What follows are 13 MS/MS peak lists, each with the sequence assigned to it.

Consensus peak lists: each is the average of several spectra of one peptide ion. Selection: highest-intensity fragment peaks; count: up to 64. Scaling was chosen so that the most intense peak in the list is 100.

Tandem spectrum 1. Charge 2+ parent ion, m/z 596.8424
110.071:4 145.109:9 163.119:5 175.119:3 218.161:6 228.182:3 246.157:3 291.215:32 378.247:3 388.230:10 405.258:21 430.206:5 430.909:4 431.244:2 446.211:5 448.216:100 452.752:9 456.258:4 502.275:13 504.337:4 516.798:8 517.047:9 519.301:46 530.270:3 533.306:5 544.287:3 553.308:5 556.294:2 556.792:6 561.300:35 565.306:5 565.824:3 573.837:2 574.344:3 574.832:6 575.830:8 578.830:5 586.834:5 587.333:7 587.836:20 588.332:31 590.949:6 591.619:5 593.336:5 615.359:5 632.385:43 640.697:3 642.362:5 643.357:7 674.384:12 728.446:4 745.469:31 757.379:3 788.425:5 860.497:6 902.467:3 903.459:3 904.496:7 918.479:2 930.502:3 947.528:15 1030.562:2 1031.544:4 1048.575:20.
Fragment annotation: {"y1 +K[iTRAQ4plex]": 291.215, "y2 +N": 405.258, "y3 +N": 519.301, "y4 +I": 632.385, "y5 +I": 745.469, "y6 +D": 860.497, "y7 +S": 947.528, "b1 +[iTRAQ4plex]-T": 246.157, "b3 +SD": 448.216, "b4 +I": 561.300, "b5 +I": 674.384, "b6 +N": 788.425, "b7 +N": 902.467, "y2-NH3": 388.230, "y3-NH3": 502.275, "y4-NH3": 615.359, "y5-NH3": 728.446, "y7-NH3": 930.502, "b3-H2O": 430.206, "a1": 218.161, "a4": 533.306, "precursor-H2O 2+": 587.836, "precursor-NH3 2+": 588.332, "intact tag": 145.109, "b7 iso1": 903.459}
Candidate: [iTRAQ4plex]-TSDIINNK[iTRAQ4plex] 0.99
Residues the ladder does not order: none

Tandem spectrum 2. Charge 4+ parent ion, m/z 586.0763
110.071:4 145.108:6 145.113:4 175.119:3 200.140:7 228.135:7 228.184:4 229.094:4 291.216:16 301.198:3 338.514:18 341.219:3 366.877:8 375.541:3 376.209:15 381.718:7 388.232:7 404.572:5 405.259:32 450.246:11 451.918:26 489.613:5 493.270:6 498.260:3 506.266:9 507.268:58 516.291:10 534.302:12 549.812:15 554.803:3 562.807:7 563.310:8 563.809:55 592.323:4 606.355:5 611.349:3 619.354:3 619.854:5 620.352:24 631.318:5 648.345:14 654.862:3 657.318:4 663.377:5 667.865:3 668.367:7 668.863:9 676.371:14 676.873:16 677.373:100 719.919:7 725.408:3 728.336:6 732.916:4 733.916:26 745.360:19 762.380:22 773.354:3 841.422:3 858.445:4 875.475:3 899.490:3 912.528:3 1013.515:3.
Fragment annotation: {"y1 +K[iTRAQ4plex]": 291.216, "y2 +N": 405.259, "y3 +E": 534.302, "y4 +N": 648.345, "y6 +LN": 875.475, "b4 2+": 381.718, "b5 +H": 899.490, "b5 2+": 450.246, "b6 2+ +N": 507.268, "b6 3+": 338.514, "b7 2+ +L": 563.809, "b7 3+": 376.209, "b8 2+ +I": 620.352, "b9 2+ +N": 677.373, "b9 3+": 451.918, "b10 2+ +I": 733.916, "b10 3+": 489.613, "y2-NH3": 388.232, "y3-H2O": 516.291, "y4-NH3": 631.318, "y5-NH3": 745.360, "y6-NH3": 858.445, "b6-H2O 2+": 498.260, "b7-H2O 2+": 554.803, "b8-H2O 2+": 611.349, "b9-H2O 2+": 668.367, "b9-NH3 2+": 668.863, "b10-NH3 2+": 725.408, "internal NL-CO": 200.140, "internal NL": 228.135, "internal NN": 229.094, "internal NLI": 341.219, "H immonium": 110.071, "intact tag": 145.108}
Candidate: [iTRAQ4plex]-TK[iTRAQ4plex]EDHNLINILNNENK[iTRAQ4plex] 0.99
Residues the ladder does not order: T1-D4, L11-N12

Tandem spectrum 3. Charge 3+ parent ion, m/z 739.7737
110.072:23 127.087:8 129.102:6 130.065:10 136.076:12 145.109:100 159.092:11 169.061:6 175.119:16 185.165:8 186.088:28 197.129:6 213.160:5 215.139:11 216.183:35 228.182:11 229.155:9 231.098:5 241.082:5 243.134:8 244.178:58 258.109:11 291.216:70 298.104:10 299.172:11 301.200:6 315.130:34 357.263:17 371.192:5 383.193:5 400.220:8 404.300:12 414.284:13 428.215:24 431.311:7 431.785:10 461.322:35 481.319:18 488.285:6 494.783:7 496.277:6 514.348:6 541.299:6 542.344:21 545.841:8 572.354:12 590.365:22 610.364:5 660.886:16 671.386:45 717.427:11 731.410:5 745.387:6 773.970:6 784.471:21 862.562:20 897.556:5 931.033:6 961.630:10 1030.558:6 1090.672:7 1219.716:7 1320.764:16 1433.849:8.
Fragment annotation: {"y1 +K[iTRAQ4plex]": 291.216, "y2 +I": 404.300, "y3 +G": 461.322, "y4 +E": 590.365, "y5 +K[iTRAQ4plex]": 862.562, "y5 2+": 431.785, "y6 +V": 961.630, "y6 2+": 481.319, "y7 +E": 1090.672, "y7 2+": 545.841, "y8 +E": 1219.716, "y8 2+": 610.364, "y9 +T": 1320.764, "y9 2+": 660.886, "y10 +I": 1433.849, "y10 2+": 717.427, "y11 2+ +I": 773.970, "y14 2+ +GQE": 931.033, "b1 +[iTRAQ4plex]-V": 244.178, "b2 +I": 357.263, "b3 +G": 414.284, "b4 +Q": 542.344, "b5 +E": 671.386, "b6 +I": 784.471, "b7 +I": 897.556, "y4-H2O": 572.354, "a1": 216.183, "a4": 514.348, "internal GQ": 186.088, "internal IT-H2O": 197.129, "internal IT": 215.139, "internal TE": 231.098, "internal EI": 243.134, "internal QE": 258.109, "internal IGQ": 299.172, "internal GQE": 315.130, "internal QEI": 371.192, "internal IGQE": 428.215, "intact tag": 145.109}
Candidate: [iTRAQ4plex]-VIGQEIITEEVK[iTRAQ4plex]EGIK[iTRAQ4plex] 0.99
Residues the ladder does not order: none

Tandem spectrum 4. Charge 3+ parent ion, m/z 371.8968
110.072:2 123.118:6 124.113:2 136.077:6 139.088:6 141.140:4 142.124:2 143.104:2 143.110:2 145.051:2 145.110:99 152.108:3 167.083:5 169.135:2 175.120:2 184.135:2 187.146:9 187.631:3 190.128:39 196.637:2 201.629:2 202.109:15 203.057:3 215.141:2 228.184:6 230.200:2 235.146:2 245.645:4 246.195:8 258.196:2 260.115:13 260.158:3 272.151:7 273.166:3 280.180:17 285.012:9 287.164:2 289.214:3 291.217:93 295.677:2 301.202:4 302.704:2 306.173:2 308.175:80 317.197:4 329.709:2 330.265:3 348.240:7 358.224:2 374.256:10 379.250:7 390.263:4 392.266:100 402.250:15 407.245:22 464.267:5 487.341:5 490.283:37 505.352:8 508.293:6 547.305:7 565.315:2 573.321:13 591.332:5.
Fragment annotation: {"y1 +K[iTRAQ4plex]": 291.217, "y2 +T": 392.266, "y2 2+": 196.637, "y3 +L": 505.352, "b1 +[iTRAQ4plex]-Y": 308.175, "b2 +V": 407.245, "b3 +T": 508.293, "y2-H2O": 374.256, "y2-H2O 2+": 187.631, "y3-H2O": 487.341, "b3-H2O": 490.283, "b4-H2O": 591.332, "a1": 280.180, "a2": 379.250, "internal TL-CO": 187.146, "internal TL": 215.141, "Y immonium": 136.077, "intact tag": 145.110}
Candidate: [iTRAQ4plex]-YVTTLTK[iTRAQ4plex] 0.99
Residues the ladder does not order: none

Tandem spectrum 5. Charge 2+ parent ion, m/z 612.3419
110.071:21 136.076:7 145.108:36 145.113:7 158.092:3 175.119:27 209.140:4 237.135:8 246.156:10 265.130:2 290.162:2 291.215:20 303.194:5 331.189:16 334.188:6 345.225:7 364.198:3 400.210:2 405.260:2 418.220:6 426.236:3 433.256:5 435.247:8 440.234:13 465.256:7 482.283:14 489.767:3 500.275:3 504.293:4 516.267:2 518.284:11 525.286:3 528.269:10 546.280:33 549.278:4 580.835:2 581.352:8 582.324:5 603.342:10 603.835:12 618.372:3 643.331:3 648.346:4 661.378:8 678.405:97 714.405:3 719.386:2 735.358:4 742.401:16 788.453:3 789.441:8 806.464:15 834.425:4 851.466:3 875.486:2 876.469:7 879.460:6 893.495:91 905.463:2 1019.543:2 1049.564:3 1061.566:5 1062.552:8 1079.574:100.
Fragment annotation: {"y1 +R": 175.119, "y2 +A": 246.156, "y3 +V": 345.225, "y4 +H": 482.283, "y5 +V": 581.352, "y6 +P": 678.405, "y7 +Q": 806.464, "y8 +S": 893.495, "b1 +[iTRAQ4plex]-W": 331.189, "b2 +S": 418.220, "b3 +Q": 546.280, "b4 +P": 643.331, "b5 +V": 742.401, "b6 +H": 879.460, "b6 2+": 440.234, "b7 2+ +V": 489.767, "b8 +A": 1049.564, "b8 2+": 525.286, "y1-NH3": 158.092, "y4-NH3": 465.256, "y6-NH3": 661.378, "y7-NH3": 789.441, "y8-H2O": 875.486, "y8-NH3": 876.469, "b2-H2O": 400.210, "b3-H2O": 528.269, "a1": 303.194, "a3": 518.284, "a5": 714.405, "a6": 851.466, "precursor-H2O 2+": 603.342, "precursor-NH3 2+": 603.835, "internal VH-CO": 209.140, "internal VH": 237.135, "internal PVH": 334.188, "internal PVHV": 433.256, "internal PVHVA": 504.293, "H immonium": 110.071, "intact tag": 145.108}
Candidate: [iTRAQ4plex]-WSQPVHVAR 0.99
Residues the ladder does not order: none

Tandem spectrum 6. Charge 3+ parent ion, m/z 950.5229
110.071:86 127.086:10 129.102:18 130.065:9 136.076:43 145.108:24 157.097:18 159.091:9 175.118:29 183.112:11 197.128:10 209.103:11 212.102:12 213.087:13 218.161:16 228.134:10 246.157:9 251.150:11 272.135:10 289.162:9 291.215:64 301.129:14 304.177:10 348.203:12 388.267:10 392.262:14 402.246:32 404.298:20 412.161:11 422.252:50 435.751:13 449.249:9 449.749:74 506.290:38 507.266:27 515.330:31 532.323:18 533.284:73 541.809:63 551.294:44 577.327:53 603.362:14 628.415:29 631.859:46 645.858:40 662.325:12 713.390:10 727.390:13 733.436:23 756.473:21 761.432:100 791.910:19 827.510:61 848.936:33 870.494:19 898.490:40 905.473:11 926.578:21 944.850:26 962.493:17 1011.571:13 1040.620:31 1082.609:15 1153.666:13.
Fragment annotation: {"y1 +R": 175.118, "y2 +N": 289.162, "y3 +L": 402.246, "y4 +L": 515.330, "y5 +L": 628.415, "y6 +Q": 756.473, "y7 +A": 827.510, "y8 +V": 926.578, "y9 +N": 1040.620, "b1 +[iTRAQ4plex]-T": 246.157, "b4 +GFT": 551.294, "b6 +PL": 761.432, "b7 +H": 898.490, "b7 2+": 449.749, "b8 +I": 1011.571, "b8 2+": 506.290, "b9 +A": 1082.609, "b9 2+": 541.809, "b10 2+ +A": 577.327, "b11 2+ +H": 645.858, "b12 2+ +Y": 727.390, "b13 2+ +E": 791.910, "b14 2+ +N": 848.936, "b15 2+ +L": 905.473, "b16 2+ +N": 962.493, "y2-NH3": 272.135, "b4-H2O": 533.284, "a1": 218.161, "a3": 422.252, "a6": 733.436, "a7": 870.494, "precursor-NH3 3+": 944.850, "internal AH": 209.103, "internal NL": 228.134, "internal LH": 251.150, "internal HY": 301.129, "internal PLH": 348.203, "internal TPLH": 449.249, "internal PLHIA": 532.323, "internal PLHIAA": 603.362, "H immonium": 110.071, "Y immonium": 136.076, "intact tag": 145.108}
Candidate: [iTRAQ4plex]-TGFTPLHIAAHYENLNVAQLLLNR 0.99
Residues the ladder does not order: G2-T4, P5-L6

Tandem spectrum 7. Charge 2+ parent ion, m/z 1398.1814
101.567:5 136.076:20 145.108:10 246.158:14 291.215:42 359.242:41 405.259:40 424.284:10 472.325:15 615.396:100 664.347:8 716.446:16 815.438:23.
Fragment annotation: {"y1 +K[iTRAQ4plex]": 291.215, "y2 +N": 405.259, "y4 +PI": 615.396, "y5 +T": 716.446, "b1 +[iTRAQ4plex]-T": 246.158, "b2 +I": 359.242, "b3 +I": 472.325, "b6 +NND": 815.438, "Y immonium": 136.076, "intact tag": 145.108}
Candidate: [iTRAQ4plex]-TIINNDFNFDDYNYWTPINK[iTRAQ4plex] 0.90
Residues the ladder does not order: N4-D6, F7-W15, P17-I18

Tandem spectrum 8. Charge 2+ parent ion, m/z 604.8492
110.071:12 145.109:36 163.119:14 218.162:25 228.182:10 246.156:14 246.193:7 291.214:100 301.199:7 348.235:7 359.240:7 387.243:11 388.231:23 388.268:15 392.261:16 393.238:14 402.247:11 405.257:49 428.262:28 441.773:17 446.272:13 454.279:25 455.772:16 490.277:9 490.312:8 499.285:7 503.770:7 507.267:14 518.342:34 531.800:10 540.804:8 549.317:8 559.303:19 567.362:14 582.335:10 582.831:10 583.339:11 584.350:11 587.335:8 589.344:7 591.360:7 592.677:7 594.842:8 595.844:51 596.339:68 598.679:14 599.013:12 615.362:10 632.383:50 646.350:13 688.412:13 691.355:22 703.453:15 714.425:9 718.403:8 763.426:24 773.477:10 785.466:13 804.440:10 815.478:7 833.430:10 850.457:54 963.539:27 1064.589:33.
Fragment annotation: {"y1 +K[iTRAQ4plex]": 291.214, "y2 +N": 405.257, "y3 +L": 518.342, "y4 +N": 632.383, "y5 +M": 763.426, "y6 +S": 850.457, "y7 +I": 963.539, "b1 +[iTRAQ4plex]-T": 246.156, "b2 +I": 359.240, "b3 +S": 446.272, "b5 +MN": 691.355, "b6 +L": 804.440, "y2-H2O": 387.243, "y2-NH3": 388.231, "y4-NH3": 615.362, "y6-NH3": 833.430, "b3-H2O": 428.262, "b4-H2O": 559.303, "a1": 218.162, "precursor-H2O 2+": 595.844, "precursor-NH3 2+": 596.339, "intact tag": 145.109}
Candidate: [iTRAQ4plex]-TISMNLNK[iTRAQ4plex] 0.99
Residues the ladder does not order: none

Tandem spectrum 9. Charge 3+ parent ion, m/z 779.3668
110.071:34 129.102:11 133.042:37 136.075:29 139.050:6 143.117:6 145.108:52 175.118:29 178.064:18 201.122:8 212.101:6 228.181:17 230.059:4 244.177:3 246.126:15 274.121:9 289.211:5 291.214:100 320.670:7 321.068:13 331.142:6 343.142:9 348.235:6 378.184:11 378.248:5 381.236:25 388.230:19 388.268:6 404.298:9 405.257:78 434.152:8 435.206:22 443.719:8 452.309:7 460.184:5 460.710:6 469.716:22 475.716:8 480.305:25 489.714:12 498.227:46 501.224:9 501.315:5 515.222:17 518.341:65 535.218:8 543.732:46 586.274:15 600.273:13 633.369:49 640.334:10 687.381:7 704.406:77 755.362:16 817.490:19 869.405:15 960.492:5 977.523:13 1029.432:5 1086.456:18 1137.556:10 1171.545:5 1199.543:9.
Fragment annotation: {"y1 +K[iTRAQ4plex]": 291.214, "y2 +N": 405.257, "y3 +I": 518.341, "y4 +D": 633.369, "y5 +A": 704.406, "y6 +I": 817.490, "y7 +C[Carbamidomethyl]": 977.523, "y8 +C[Carbamidomethyl]": 1137.556, "b1 +[iTRAQ4plex]-V": 244.177, "b2 +H": 381.236, "b3 +V": 480.305, "b4 +C[Carbamidomethyl]": 640.334, "b4 2+": 320.670, "b5 +D": 755.362, "b5 2+": 378.184, "b6 +N": 869.405, "b6 2+": 435.206, "b7 +C[Carbamidomethyl]": 1029.432, "b7 2+": 515.222, "b8 +G": 1086.456, "b8 2+": 543.732, "b9 +L": 1199.543, "b9 2+": 600.273, "y2-NH3": 388.230, "y3-NH3": 501.315, "y5-NH3": 687.381, "y7-NH3": 960.492, "b8-NH3 2+": 535.218, "a3": 452.309, "a9": 1171.545, "internal LC[Carbamidomethyl]-CO": 246.126, "internal LC[Carbamidomethyl]": 274.121, "internal C[Carbamidomethyl]C[Carbamidomethyl]": 321.068, "internal C[Carbamidomethyl]GL": 331.142, "internal LC[Carbamidomethyl]C[Carbamidomethyl]": 434.152, "internal C[Carbamidomethyl]IAD": 460.184, "H immonium": 110.071, "C(cam) immonium": 133.042, "intact tag": 145.108}
Candidate: [iTRAQ4plex]-VHVC[Carbamidomethyl]DNC[Carbamidomethyl]GLC[Carbamidomethyl]C[Carbamidomethyl]IADINK[iTRAQ4plex] 0.99
Residues the ladder does not order: none

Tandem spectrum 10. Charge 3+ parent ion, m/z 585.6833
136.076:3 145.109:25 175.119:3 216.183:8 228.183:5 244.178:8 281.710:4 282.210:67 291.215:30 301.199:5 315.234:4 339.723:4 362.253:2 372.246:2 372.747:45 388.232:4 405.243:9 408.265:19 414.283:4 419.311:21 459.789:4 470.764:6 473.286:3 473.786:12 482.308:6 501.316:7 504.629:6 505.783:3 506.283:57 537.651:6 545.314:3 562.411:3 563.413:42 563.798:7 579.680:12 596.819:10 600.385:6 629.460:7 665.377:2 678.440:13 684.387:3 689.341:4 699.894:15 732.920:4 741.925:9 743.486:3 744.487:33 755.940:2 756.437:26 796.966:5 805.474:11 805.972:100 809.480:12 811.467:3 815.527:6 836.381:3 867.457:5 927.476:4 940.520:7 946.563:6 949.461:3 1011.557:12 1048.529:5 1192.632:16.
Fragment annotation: {"y1 +K[iTRAQ4plex]": 291.215, "y2 +K[iTRAQ4plex]": 563.413, "y2 2+": 282.210, "y3 +D": 678.440, "y3 2+": 339.723, "y4 +M": 809.480, "y4 2+": 405.243, "y5 +M": 940.520, "y5 2+": 470.764, "y6 +A": 1011.557, "y6 2+": 506.283, "y7 2+ +D": 563.798, "y8 2+ +K[iTRAQ4plex]": 699.894, "y9 2+ +L": 756.437, "y9 3+": 504.629, "b1 +[iTRAQ4plex]-V": 244.178, "b3 +LK[iTRAQ4plex]": 629.460, "b3 2+": 315.234, "b4 +D": 744.487, "b4 2+": 372.747, "b5 +A": 815.527, "b5 2+": 408.265, "b6 +M": 946.563, "b6 2+": 473.786, "b8 +MD": 1192.632, "b8 2+": 596.819, "b9 2+ +K[iTRAQ4plex]": 732.920, "a1": 216.183, "precursor-H2O 3+": 579.680, "internal K[iTRAQ4plex]D": 388.232, "internal LK[iTRAQ4plex]D": 501.316, "intact tag": 145.109}
Candidate: [iTRAQ4plex]-VLK[iTRAQ4plex]DAMMDK[iTRAQ4plex]K[iTRAQ4plex] 0.99
Residues the ladder does not order: none

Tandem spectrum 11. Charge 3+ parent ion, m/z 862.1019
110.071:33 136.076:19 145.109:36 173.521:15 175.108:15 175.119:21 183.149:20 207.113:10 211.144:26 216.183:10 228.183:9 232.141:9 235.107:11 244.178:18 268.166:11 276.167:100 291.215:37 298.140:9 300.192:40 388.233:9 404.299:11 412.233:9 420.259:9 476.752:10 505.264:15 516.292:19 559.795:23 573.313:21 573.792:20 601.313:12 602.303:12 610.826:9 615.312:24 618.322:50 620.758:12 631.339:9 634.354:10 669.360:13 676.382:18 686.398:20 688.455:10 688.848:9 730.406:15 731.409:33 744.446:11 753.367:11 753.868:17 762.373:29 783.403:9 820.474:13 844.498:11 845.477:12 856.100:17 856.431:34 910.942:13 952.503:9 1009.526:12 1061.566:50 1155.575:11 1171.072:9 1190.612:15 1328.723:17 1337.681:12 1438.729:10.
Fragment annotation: {"y1 +R": 175.119, "y2 +T": 276.167, "y9": 1061.566, "y10 +E": 1190.612, "y11 +F": 1337.681, "y12 +T": 1438.729, "y21 2+": 1171.072, "b1 +[iTRAQ4plex]-V": 244.178, "b3 +SG": 388.233, "b4 +Q": 516.292, "b5 +G": 573.313, "b6 +L": 686.398, "b7 2+ +H": 412.233, "b8 +E": 952.503, "b8 2+": 476.752, "b9 +G": 1009.526, "b9 2+": 505.264, "b10 2+ +H": 573.792, "b13 2+ +TFE": 762.373, "b16 2+ +PAE": 910.942, "b11-H2O 2+": 615.312, "b12-H2O 2+": 688.848, "b13-H2O 2+": 753.367, "b13-NH3 2+": 753.868, "a1": 216.183, "precursor-H2O 3+": 856.100, "precursor-NH3 3+": 856.431, "internal EPA": 298.140, "H immonium": 110.071, "intact tag": 145.109}
Candidate: [iTRAQ4plex]-VSGQGLHEGHTFEPAEFIIDTR 0.99
Residues the ladder does not order: S2-G3, P14-E16, F17-D20

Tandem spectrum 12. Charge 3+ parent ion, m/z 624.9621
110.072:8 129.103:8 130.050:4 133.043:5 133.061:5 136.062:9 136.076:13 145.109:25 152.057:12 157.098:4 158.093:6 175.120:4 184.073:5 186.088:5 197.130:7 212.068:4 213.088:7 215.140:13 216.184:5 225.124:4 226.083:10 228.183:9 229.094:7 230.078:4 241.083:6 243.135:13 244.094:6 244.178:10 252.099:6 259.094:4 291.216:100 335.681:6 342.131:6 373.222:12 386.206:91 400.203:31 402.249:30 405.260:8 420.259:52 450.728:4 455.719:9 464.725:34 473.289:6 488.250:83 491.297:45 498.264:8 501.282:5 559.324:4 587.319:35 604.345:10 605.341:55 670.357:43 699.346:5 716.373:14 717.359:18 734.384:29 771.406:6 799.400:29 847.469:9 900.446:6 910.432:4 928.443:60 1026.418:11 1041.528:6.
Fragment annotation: {"y1 +K[iTRAQ4plex]": 291.216, "y2 +E": 420.259, "y3 +A": 491.297, "y4 +N": 605.341, "y5 +E": 734.384, "y6 +L": 847.469, "b1 +[iTRAQ4plex]-V": 244.178, "b2 +E": 373.222, "b3 +D": 488.250, "b4 +V": 587.319, "b7 +T[Phospho]EE": 1026.418, "y2-H2O": 402.249, "y3-H2O": 473.289, "y5-H2O": 716.373, "y5-NH3": 717.359, "b5-H3PO4": 670.357, "b6-H3PO4": 799.400, "b7-H3PO4": 928.443, "b8-H3PO4": 1041.528, "a1": 216.184, "a4": 559.324, "internal NA-CO": 158.093, "internal NA": 186.088, "internal EL-CO": 215.140, "internal EL-H2O": 225.124, "internal EN-H2O": 226.083, "internal EE-H2O": 241.083, "internal EL": 243.135, "internal EN": 244.094, "internal EE": 259.094, "intact tag": 145.109}
Candidate: [iTRAQ4plex]-VEDVT[Phospho]EELENAEK[iTRAQ4plex] 0.99
Residues the ladder does not order: T5-E7

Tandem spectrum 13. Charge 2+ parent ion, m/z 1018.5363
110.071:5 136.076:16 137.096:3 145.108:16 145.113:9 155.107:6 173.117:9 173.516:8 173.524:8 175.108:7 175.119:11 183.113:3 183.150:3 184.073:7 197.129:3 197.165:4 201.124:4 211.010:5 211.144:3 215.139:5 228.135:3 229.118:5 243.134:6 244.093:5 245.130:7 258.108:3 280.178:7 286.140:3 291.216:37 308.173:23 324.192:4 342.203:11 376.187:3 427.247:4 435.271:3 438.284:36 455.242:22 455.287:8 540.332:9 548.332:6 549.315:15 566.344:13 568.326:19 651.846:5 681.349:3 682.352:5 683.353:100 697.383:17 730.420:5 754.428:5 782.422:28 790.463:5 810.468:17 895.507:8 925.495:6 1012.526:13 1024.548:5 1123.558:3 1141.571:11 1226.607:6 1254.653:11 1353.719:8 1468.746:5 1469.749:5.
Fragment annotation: {"y1 +K[iTRAQ4plex]": 291.216, "y2 +F": 438.284, "y3 +Q": 566.344, "y4 +M": 697.383, "y5 +L": 810.468, "y6 +D": 925.495, "y7 +S": 1012.526, "y8 +E": 1141.571, "y9 +L": 1254.653, "y10 +V": 1353.719, "y11 +D": 1468.746, "b1 +[iTRAQ4plex]-Y": 308.173, "b2 +F": 455.242, "b3 +L": 568.326, "b4 +D": 683.353, "b5 +V": 782.422, "b6 +L": 895.507, "b7 +E": 1024.548, "b9 +SD": 1226.607, "y3-H2O": 548.332, "y3-NH3": 549.315, "y8-H2O": 1123.558, "a1": 280.178, "a2": 427.247, "a3": 540.332, "a5": 754.428, "internal LD-CO": 201.124, "internal LE-CO": 215.139, "internal LD": 229.118, "internal LE": 243.134, "internal LM": 245.130, "internal VLE-H2O": 324.192, "internal VLE": 342.203, "internal FLD": 376.187, "Y immonium": 136.076, "intact tag": 145.108, "y11 iso1": 1469.749}
Candidate: [iTRAQ4plex]-YFLDVLESDLMQFK[iTRAQ4plex] 0.99
Residues the ladder does not order: none

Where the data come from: The sample originates from Plasmodium falciparum. The technique used to fragment the peptides was HCD.